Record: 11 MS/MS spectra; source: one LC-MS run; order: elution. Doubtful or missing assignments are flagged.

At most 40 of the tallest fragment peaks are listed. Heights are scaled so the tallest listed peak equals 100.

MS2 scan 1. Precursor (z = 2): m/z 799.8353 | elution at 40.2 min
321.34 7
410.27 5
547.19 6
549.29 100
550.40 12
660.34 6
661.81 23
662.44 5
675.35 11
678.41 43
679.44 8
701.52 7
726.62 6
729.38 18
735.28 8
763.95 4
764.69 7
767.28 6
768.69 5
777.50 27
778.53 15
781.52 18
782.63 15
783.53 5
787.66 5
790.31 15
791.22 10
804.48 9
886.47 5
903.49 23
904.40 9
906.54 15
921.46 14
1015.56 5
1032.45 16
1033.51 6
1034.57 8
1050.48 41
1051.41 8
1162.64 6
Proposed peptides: {"EFC(cam)QQEVEPMC(pam)K": "75%", "another sequence or form": "25%"}
Labelled peaks: 549.29 [y4+], 678.41 [y5+], 1050.48 [b8+], 777.50 [y6+], 661.81 [y10++], 903.49 [b7-H2O+], 1032.45 [b8-H2O+], 906.54 [y7+], 778.53 [y6+ iso1], 921.46 [b7+], 550.40 [y4+ iso1], 675.35 [b5-H2O+], 904.40 [b7-H2O+ iso1], 804.48 [b6-H2O+], 1051.41 [b8+ iso1], 1034.57 [y8+], 679.44 [y5+ iso1], 321.34 [y2+], 547.19 [b4-H2O+], 660.34 [y5-H2O+], 1162.64 [y9+]

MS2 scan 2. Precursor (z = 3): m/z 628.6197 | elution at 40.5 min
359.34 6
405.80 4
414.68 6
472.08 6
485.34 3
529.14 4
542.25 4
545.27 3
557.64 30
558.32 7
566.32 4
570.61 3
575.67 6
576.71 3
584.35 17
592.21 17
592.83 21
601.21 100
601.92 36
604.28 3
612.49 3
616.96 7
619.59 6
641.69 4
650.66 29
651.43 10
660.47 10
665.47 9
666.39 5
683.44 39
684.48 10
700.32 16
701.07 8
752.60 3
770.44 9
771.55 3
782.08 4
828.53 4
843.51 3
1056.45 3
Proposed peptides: {"ASYYVVSGNDPAN(deam)GEPSR": "90%"}
Intensity explained: 65%
Order not fixed by the main ion series: A1-Y3, G8-D10, P11-A12, G14-E15, P16-R18
Labelled peaks: 601.21 [y12++], 683.44 [b6+], 557.64 [y11++], 650.66 [y13++], 584.35 [b5+], 700.32 [y14++], 684.48 [b6+ iso1], 660.47 [y6+], 665.47 [b6-H2O+], 770.44 [b7+], 359.34 [y3+], 666.39 [b6-H2O+ iso1], 782.08 [y15++], 828.53 [y8+], 566.32 [b5-H2O+], 1056.45 [b10+], 771.55 [b7+ iso1], 545.27 [y5+], 485.34 [b4+]

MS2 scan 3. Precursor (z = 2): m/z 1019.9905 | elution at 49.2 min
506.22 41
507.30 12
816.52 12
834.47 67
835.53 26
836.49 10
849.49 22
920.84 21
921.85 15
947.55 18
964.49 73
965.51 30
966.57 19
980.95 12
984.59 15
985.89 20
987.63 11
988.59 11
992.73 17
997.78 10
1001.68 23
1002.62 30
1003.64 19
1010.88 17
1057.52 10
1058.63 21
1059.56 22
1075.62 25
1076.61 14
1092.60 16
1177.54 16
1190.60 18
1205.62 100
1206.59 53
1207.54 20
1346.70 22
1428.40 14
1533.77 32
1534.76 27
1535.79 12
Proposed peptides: {"RYADLTEDQLPSC(pam)ESLK": "35%", "another sequence or form": "65%"}
Labelled peaks: 1205.62 [b10+], 964.49 [b8+], 834.47 [y7+], 1206.59 [b10+ iso1], 506.22 [b4+], 1533.77 [y13+], 965.51 [b8+ iso1], 1534.76 [y13+ iso1], 835.53 [y7+ iso1], 1075.62 [y9+], 849.49 [b7+], 1058.63 [y9-NH3+], 1190.60 [y10+], 947.55 [y8+], 1010.88 [p-H2O++], 1092.60 [b9+], 1076.61 [y9+ iso1], 507.30 [b4+ iso1], 1057.52 [y9-H2O+]

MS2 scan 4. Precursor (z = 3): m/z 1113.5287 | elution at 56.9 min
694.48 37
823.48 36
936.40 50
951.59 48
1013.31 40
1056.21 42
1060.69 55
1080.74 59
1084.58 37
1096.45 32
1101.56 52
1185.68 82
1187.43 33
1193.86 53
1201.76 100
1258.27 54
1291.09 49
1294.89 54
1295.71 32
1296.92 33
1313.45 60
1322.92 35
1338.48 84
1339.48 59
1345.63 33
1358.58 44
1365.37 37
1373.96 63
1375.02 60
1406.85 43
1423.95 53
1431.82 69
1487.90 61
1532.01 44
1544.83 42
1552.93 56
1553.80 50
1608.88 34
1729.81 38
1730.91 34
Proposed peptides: {"YLSEVASGEN(deam)KQTTVSNSQQAYQEAFEISK selected as M+1": "40%", "YLSEVASGEN(deam)KQTTVSN(deam)SQQAYQEAFEISK": "25%", "YLSEVASGENKQ(deam)TTVSN(deam)SQQAYQEAFEISK": "10%", "another sequence or form": "25%"}
Labelled peaks (top candidate): 1201.76 [y21++], 1338.48 [y24++], 1185.68 [y10+], 1431.82 [b26++], 1373.96 [y25++], 1487.90 [y27++], 1313.45 [y11+], 1552.93 [b28++], 1258.27 [b23++], 1294.89 [y23++], 936.40 [b9+], 951.59 [y8+], 1358.58 [b25++], 1013.31 [b19++], 1729.81 [y15+], 694.48 [y6+], 823.48 [y7+], 1322.92 [b24++], 1730.91 [y15+ iso1], 1608.88 [b15+]

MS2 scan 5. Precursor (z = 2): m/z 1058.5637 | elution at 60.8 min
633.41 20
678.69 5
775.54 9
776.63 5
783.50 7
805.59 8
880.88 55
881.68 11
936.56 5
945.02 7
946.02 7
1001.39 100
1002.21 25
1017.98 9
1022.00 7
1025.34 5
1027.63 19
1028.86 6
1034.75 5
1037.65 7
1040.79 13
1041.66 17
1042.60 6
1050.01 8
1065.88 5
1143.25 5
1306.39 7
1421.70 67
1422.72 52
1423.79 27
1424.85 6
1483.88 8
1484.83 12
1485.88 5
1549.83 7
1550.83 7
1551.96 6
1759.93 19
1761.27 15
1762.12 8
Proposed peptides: {"NLKPIKPMQ(deam)FLGDEETVR": "30%", "N(deam)LKPIKPMQFLGDEETVR": "25%", "another sequence or form": "45%"}
Positional isomers that this scan does not fully resolve.
Labelled peaks (top candidate): 1001.39 [y17++], 880.88 [y15++], 1422.72 [y12+], 1423.79 [y12+ iso1], 633.41 [y5+], 1483.88 [b13+], 805.59 [y7+], 945.02 [y16++], 1034.75 [b9-NH3+]

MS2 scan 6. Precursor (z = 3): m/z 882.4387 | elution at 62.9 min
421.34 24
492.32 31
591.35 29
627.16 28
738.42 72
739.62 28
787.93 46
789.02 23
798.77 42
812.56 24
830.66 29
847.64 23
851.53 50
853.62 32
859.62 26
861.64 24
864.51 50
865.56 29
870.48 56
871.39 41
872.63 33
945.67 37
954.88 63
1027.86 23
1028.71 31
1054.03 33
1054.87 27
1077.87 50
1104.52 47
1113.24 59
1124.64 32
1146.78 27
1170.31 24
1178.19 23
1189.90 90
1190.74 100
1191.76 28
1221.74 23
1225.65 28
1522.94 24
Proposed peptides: {"FVSKPGSSEPSAVFTGDTLFVAGC(cam)GK": "90%"}
Intensity explained: 36%
Order not fixed by the main ion series: F1-F14, G16-D17, G23-C24, G25-K26
Labelled peaks: 738.42 [y7+], 954.88 [b19++], 1113.24 [b22++], 1077.87 [b21++], 851.53 [y8+], 945.67 [b19-H2O++], 1124.64 [y11+], 492.32 [y5+], 591.35 [y6+], 1225.65 [y12+], 421.34 [y4+], 847.64 [b17++], 1221.74 [b24++], 1027.86 [b20++]

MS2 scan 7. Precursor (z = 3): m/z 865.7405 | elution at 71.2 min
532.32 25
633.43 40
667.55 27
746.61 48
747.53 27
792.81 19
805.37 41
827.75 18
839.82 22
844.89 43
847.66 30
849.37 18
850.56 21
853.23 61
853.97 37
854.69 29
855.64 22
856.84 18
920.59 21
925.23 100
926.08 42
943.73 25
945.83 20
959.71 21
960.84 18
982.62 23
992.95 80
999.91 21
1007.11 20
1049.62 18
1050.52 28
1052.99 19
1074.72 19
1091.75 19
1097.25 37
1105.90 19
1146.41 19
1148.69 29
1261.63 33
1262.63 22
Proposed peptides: {"LNEDMAC(cam)SVAGITSDANVLTN(deam)ELR selected as M+1": "75%", "LNEDMAC(cam)SVAGITSDAN(deam)VLTN(deam)ELR": "10%", "another sequence or form": "15%"}
The 1 Da shift has two readings: isotope or deamidation.
Labelled peaks (top candidate): 925.23 [b18++], 746.61 [y6+], 633.43 [y5+], 1261.63 [b12+], 1148.69 [b11+], 747.53 [y6+ iso1], 667.55 [y12++], 532.32 [y4+], 1262.63 [b12+ iso1], 959.71 [y8+]

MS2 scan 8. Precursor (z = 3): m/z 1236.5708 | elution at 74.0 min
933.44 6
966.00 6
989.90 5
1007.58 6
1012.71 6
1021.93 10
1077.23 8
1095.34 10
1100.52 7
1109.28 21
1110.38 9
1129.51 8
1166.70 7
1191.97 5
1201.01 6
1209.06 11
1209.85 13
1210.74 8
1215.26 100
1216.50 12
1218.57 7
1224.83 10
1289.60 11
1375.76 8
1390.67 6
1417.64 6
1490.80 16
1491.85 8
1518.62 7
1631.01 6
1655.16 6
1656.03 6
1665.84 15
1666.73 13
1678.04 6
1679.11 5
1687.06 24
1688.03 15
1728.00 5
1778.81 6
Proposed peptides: {"RPYGVGLLIAGYDDM(ox)GPHIFQTC(cam)PSANYFDC(cam)R selected as M+1": "85%", "another sequence or form": "15%"}
Intensity explained: 63%
Order not fixed by the main ion series: R1-D13, M15-H18, P24-D30, C31-R32
Labelled peaks: 1215.26 [y20-H2O++], 1687.06 [b30++], 1109.28 [y18++], 1490.80 [b14+], 1665.84 [y13+], 1209.85 [b22++], 1666.73 [y13+ iso1], 1289.60 [y10+ or b23++], 1021.93 [b19++], 1095.34 [b20++], 1129.51 [y9+], 1491.85 [b14+ iso1], 1375.76 [b13+], 1518.62 [y12+], 1166.70 [y19++], 1778.81 [y14+], 1390.67 [y11+]

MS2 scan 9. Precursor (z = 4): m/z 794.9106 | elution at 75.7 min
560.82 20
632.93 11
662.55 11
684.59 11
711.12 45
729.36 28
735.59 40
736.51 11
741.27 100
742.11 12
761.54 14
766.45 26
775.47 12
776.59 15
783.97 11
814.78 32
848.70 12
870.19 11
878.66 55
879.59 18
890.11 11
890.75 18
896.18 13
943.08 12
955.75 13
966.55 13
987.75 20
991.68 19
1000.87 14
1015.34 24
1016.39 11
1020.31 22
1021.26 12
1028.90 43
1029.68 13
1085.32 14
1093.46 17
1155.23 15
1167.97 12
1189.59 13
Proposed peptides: {"LGEHNIN(deam)VLEGN(deam)EQFIDAANIVKHPKFK": "35%", "LGEHN(deam)INVLEGN(deam)EQFIDAANIVKHPKFK": "35%", "another sequence or form": "30%"}
Positional isomers that this scan does not fully resolve.
Labelled peaks (top candidate): 741.27 [y13++], 878.66 [y15++], 711.12 [b13++], 1028.90 [y18++], 814.78 [y14++], 766.45 [y6-H2O+ or b14-H2O++], 560.82 [b10++], 991.68 [b9+ or y17-H2O++], 1000.87 [y17++], 943.08 [y16++], 775.47 [b14++], 684.59 [y12++]

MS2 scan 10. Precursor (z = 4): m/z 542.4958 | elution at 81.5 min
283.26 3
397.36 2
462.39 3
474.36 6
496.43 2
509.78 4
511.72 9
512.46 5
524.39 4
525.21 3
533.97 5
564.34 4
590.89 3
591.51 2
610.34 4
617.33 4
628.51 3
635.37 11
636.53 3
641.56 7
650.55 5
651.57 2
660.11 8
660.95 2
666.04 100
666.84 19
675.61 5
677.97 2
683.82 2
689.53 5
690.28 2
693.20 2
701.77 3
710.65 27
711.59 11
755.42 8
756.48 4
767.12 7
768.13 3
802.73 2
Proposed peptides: {"TAFDEAIAELDTLNEDSYK with a sodium ion in place of a proton (+21.982 Da) (unlocalised)": "40%", "another sequence or form": "60%"}
Labelled peaks: 666.04 [y11-H2O++], 710.65 [y12++], 635.37 [b6+], 755.42 [y6+], 767.12 [y13++], 512.46 [y4+], 564.34 [b5+], 617.33 [b6-H2O+], 610.34 [y10++], 756.48 [y6+ iso1], 636.53 [b6+ iso1], 397.36 [y3+]

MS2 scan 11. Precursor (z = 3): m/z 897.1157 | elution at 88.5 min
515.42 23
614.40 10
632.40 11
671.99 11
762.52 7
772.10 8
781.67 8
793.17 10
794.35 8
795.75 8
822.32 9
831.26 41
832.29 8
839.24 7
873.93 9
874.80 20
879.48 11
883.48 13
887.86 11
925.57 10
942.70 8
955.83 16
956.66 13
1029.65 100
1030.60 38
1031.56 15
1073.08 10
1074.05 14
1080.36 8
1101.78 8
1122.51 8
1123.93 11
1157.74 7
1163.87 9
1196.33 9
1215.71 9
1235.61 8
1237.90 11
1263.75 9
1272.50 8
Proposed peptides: {"ALNFSVFYYEIQNAPEQAC(cam)LLAK": "90%"}
Intensity explained: 56%
Order not fixed by the main ion series: A1-N3, S5-V6, E10-I11, Q12-N13, E16-C19, L20-A22
Labelled peaks: 1029.65 [y9+ or y17++], 831.26 [b14++], 515.42 [y9++ or b5-H2O+], 874.80 [y15++], 955.83 [y16++], 671.99 [y12++], 879.48 [b15++], 1123.93 [b19++], 632.40 [b6+], 793.17 [y14++], 614.40 [b6-H2O+], 1196.33 [y20++], 1272.50 [b22++], 1122.51 [y19++], 795.75 [b13++], 942.70 [b8+], 762.52 [b7-NH3+]

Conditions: The sample was sourced from Mus musculus. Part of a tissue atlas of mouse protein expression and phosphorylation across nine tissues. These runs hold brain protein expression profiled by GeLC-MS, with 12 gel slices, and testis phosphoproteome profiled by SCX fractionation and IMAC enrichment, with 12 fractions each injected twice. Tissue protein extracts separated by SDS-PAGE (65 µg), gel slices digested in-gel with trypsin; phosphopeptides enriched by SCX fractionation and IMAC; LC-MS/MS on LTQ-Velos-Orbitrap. Experimental condition: run type: fraction series; material: brain; extract: whole proteome, in-gel tryptic digest; fraction: 10. Proteins were digested with trypsin. The method of fragmentation was CID. Fragment masses are of low resolution, good to about 0.5 m/z.